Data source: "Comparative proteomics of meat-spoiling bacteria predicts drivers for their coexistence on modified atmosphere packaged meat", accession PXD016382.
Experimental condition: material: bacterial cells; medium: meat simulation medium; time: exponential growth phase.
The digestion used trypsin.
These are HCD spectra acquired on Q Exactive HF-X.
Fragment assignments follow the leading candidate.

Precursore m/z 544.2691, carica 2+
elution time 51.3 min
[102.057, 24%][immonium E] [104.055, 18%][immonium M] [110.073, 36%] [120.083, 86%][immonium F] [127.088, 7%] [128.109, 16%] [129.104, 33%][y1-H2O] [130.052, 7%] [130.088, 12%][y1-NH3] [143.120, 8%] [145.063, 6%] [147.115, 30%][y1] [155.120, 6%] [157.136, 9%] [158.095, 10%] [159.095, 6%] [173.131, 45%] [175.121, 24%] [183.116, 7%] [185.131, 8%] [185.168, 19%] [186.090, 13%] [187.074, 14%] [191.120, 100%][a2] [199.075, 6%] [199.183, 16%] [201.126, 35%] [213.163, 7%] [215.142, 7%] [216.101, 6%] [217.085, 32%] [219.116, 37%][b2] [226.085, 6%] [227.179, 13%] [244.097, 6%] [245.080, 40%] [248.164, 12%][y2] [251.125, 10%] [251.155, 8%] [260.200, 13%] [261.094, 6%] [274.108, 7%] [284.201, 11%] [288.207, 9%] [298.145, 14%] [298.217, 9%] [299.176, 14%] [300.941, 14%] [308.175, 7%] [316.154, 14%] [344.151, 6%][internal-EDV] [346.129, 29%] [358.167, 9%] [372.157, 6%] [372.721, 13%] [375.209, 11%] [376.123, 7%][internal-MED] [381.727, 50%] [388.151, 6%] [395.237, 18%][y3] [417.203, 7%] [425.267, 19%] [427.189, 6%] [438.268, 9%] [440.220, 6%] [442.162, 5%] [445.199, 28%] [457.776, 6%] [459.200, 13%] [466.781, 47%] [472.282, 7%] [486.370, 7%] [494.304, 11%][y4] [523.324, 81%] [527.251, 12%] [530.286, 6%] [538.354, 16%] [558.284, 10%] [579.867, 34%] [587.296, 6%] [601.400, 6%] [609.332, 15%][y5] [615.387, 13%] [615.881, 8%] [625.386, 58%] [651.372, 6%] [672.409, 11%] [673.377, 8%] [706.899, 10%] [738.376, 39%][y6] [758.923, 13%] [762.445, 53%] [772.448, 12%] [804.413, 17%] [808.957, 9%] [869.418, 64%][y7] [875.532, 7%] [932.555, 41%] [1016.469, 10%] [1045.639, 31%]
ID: AFMEDVFTK
Est. probability: 0.99
Modifications: none | Error: +16.6 ppm | Matched intensity: 28% | Bond coverage: 7 of 8 | Protein match: UDP-glucose 4-epimerase (galE, A0AAW9JYU7) | Location: 56-64 | Organism: Carnobacterium maltaromaticum | Order not shown by the fragments: A1-F2
Likely co-fragmented peptide: ITDEISGDNAILGIHSIHLR (4+), giving y1 175.121, b2 215.142, y2 288.207, y3 425.267, y4 538.354, y5 625.386, y6 762.445, y7 875.532, y8 932.555, b10 1016.469, y9 1045.639